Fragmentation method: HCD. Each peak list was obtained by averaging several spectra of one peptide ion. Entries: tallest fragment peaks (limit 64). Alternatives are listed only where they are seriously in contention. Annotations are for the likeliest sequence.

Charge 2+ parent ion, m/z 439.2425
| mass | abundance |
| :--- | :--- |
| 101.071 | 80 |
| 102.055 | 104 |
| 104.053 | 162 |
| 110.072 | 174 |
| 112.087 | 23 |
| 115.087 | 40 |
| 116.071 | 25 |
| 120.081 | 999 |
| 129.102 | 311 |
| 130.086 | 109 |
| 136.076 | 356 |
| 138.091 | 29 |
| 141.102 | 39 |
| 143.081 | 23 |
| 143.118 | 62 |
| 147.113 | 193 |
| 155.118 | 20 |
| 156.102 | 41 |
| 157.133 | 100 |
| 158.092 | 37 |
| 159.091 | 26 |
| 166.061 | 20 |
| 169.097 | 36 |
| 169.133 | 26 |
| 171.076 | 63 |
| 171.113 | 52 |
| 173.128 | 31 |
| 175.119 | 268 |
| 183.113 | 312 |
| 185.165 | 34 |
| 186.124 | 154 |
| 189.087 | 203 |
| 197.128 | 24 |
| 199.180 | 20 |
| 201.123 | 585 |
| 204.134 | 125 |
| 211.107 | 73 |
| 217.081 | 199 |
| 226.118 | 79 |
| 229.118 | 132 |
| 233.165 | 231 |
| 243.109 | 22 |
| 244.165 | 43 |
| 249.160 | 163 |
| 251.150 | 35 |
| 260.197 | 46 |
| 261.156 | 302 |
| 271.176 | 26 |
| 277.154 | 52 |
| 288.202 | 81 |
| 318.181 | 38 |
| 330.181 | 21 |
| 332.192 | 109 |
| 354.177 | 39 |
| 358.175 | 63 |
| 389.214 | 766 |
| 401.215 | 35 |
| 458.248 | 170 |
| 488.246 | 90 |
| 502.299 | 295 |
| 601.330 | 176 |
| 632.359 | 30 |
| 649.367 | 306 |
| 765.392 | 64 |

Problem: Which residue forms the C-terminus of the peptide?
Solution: K, lysine.

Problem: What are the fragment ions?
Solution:
147.113	y1
204.134	y2
261.156	y3
332.192	y4
389.214	y5
502.299	y6
649.367	y7
229.118	b2
129.102	y1-H2O
130.086	y1-NH3
186.124	y2-H2O
211.107	b2-H2O
358.175	b3-H2O
102.055	a1
201.123	a2
143.118	int(LG-CO)
171.113	int(LG)
243.109	int(GAGG)
318.181	int(FLG)
120.081	imm(F)

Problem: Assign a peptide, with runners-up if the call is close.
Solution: EVFLGAGGK, 99%

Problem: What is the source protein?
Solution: Ferrochelatase (hemH, P23871), residues 286 to 294.

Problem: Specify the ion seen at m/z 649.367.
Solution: You are looking at y7 at m/z 649.367, which corresponds to the last 7 residues (FLGAGGK), charge 1+.

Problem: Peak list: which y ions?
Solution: y1, y2, y3, y4, y5, y6 and y7.

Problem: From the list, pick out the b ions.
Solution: b2.